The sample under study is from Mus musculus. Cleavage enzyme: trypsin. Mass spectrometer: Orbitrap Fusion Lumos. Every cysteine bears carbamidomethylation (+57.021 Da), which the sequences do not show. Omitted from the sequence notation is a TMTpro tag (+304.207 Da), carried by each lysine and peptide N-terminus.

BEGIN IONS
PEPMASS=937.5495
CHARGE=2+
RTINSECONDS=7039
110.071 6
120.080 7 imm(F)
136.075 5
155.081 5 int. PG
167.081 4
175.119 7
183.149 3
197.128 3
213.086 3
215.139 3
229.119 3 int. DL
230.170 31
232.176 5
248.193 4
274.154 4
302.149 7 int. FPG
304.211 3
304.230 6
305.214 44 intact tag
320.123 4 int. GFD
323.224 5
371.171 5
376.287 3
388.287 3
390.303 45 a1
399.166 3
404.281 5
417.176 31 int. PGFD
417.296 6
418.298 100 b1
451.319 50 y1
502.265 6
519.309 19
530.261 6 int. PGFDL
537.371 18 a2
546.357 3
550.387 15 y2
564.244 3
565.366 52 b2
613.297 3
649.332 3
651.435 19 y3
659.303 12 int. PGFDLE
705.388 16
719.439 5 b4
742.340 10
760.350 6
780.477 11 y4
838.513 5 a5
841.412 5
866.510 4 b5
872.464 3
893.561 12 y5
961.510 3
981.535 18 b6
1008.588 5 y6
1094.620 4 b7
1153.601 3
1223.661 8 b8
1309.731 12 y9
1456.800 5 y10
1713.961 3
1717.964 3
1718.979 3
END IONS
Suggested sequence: LFPGFDLETVK [secure]
Modifications: only the fixed ones; Monoisotopic mass: 1873.0846 Da; Share of listed intensity explained: 71%; Bonds covered: 9 of 10; Protein match: Asparagine synthetase [glutamine-hydrolyzing] (Asns, Q61024); Protein positions: 222-232; Neutral mass: 1873.084 Da